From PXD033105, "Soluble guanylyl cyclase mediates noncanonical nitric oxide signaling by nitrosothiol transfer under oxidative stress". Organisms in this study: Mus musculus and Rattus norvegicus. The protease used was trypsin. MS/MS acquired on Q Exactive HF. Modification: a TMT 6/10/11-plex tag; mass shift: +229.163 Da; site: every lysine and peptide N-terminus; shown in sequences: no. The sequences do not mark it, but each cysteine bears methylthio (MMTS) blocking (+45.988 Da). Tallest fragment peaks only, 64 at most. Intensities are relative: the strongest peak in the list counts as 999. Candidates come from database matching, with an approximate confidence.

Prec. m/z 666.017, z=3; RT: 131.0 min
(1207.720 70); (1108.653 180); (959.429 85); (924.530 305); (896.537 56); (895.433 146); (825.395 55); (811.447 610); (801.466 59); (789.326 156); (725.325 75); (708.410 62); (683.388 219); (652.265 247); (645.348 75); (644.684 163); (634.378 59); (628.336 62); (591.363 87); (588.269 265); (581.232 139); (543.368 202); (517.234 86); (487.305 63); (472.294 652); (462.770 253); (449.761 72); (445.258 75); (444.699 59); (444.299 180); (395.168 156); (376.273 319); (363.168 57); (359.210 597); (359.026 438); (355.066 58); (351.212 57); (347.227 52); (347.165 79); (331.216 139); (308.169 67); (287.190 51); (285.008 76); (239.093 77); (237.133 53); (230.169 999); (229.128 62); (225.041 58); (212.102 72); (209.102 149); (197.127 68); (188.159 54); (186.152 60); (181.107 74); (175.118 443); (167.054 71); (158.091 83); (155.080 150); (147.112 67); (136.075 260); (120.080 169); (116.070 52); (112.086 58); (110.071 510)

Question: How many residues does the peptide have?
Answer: A total of 17 residues.

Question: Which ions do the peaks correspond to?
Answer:
ion	m/z
imm(H)	110.071
imm(R-NH3)	112.086
int(PG)	155.080
y1-NH3	158.091
y1	175.118
int(HA-CO)	181.107
int(HA)	209.102
int(PGG)	212.102
whole tag	230.169
int(VH)	237.133
int(AVH)	308.169
a1	331.216
b1	359.210
y7-CH4SO²⁺	363.168
y7²⁺	395.168
a2	444.299
y8²⁺	444.699
b2	472.294
y5-CH4SO	517.234
y5	581.232
y6-CH4SO	588.269
prec-CH4SO³⁺	644.684
y6	652.265
b5	683.388
b12²⁺	708.410
y7-CH4SO	725.325
y7	789.326
b6	811.447
y9-CH4SO	895.433
a7	896.537
b7	924.530
y9	959.429
b9	1108.653
b10	1207.720

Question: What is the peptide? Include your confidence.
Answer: ELPGGQLLAVHAGSM(ox)DR
ID confidence: confident, 99%
Not ruled out: none

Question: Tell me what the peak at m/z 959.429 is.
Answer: The peak at m/z 959.429 comes from y9, that is, the last 9 residues (AVHAGSMDR), charge 1+.

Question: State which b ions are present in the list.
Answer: b1, b2, b5, b6, b7, b9, b10 and b12.